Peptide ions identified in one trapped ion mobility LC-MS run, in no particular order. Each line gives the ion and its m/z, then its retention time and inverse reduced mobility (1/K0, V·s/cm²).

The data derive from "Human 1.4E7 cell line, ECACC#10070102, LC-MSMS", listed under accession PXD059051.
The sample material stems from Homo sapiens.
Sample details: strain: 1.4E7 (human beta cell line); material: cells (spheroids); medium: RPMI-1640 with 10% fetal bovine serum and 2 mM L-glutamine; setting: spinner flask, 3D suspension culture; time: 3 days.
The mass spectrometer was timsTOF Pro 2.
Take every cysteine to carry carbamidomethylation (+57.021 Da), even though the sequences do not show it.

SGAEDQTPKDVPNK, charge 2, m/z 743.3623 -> 1/K0 0.929, RT 6.4 min
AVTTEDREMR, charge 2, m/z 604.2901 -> 1/K0 0.900, RT 5.3 min
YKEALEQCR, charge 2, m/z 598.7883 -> 1/K0 0.877, RT 7.4 min
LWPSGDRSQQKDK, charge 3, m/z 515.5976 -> 1/K0 0.784, RT 8.3 min
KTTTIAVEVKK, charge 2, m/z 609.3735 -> 1/K0 0.898, RT 8.6 min
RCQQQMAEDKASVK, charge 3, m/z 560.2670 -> 1/K0 0.784, RT 4.6 min
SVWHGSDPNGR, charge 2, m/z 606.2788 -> 1/K0 0.879, RT 8.0 min
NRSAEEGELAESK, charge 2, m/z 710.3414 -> 1/K0 0.934, RT 6.2 min
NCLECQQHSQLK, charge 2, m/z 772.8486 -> 1/K0 0.981, RT 7.8 min
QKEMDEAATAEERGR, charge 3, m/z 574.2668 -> 1/K0 0.834, RT 7.5 min
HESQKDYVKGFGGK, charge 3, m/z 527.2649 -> 1/K0 0.789, RT 8.8 min
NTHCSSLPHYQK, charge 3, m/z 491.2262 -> 1/K0 0.770, RT 7.1 min
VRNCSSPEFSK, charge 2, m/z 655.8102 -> 1/K0 0.901, RT 6.7 min
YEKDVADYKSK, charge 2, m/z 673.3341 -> 1/K0 0.919, RT 6.0 min
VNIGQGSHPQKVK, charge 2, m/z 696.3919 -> 1/K0 1.002, RT 5.3 min
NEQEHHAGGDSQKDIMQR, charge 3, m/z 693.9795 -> 1/K0 0.895, RT 5.2 min
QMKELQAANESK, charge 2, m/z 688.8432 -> 1/K0 0.942, RT 7.4 min
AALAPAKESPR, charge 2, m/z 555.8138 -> 1/K0 0.907, RT 6.4 min
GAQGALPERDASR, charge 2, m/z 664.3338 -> 1/K0 0.949, RT 7.1 min
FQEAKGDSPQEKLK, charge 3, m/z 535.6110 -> 1/K0 0.816, RT 7.6 min
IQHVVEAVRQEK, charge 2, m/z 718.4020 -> 1/K0 0.991, RT 8.3 min
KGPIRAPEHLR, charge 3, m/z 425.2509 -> 1/K0 0.778, RT 6.7 min
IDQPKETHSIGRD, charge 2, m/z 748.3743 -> 1/K0 0.973, RT 7.1 min
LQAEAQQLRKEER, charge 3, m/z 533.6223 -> 1/K0 0.789, RT 8.6 min
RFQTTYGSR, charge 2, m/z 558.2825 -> 1/K0 0.883, RT 8.0 min
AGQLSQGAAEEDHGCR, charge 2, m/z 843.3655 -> 1/K0 1.045, RT 6.7 min
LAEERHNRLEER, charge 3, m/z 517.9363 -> 1/K0 0.765, RT 4.4 min
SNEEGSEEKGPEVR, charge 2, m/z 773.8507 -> 1/K0 0.956, RT 5.1 min
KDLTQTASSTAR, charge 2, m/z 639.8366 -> 1/K0 0.916, RT 5.7 min
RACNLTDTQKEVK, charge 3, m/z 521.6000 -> 1/K0 0.806, RT 6.1 min
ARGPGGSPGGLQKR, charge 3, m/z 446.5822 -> 1/K0 0.783, RT 4.3 min
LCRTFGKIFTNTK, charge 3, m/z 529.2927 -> 1/K0 0.771, RT 4.8 min
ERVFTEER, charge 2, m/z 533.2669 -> 1/K0 0.823, RT 8.2 min
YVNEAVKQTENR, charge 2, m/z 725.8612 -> 1/K0 0.977, RT 7.4 min
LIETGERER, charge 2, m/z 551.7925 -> 1/K0 0.869, RT 5.5 min
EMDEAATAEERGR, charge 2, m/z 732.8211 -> 1/K0 0.974, RT 7.9 min
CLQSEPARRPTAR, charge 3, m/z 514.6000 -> 1/K0 0.772, RT 5.0 min
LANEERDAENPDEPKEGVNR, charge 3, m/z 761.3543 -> 1/K0 0.890, RT 8.2 min
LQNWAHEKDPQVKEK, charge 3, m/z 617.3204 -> 1/K0 0.862, RT 8.9 min
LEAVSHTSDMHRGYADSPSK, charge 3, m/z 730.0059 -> 1/K0 0.931, RT 8.8 min
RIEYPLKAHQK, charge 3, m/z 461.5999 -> 1/K0 0.769, RT 8.0 min
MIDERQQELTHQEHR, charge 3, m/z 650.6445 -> 1/K0 0.871, RT 8.5 min
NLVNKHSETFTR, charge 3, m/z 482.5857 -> 1/K0 0.795, RT 8.8 min
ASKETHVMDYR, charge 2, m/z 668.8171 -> 1/K0 0.927, RT 7.4 min
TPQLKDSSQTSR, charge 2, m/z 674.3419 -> 1/K0 0.939, RT 5.2 min
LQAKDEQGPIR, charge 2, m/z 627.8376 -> 1/K0 0.897, RT 7.8 min
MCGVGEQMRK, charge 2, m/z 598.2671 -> 1/K0 0.881, RT 8.1 min
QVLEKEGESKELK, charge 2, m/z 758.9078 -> 1/K0 1.022, RT 7.2 min
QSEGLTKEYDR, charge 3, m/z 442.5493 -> 1/K0 0.766, RT 8.7 min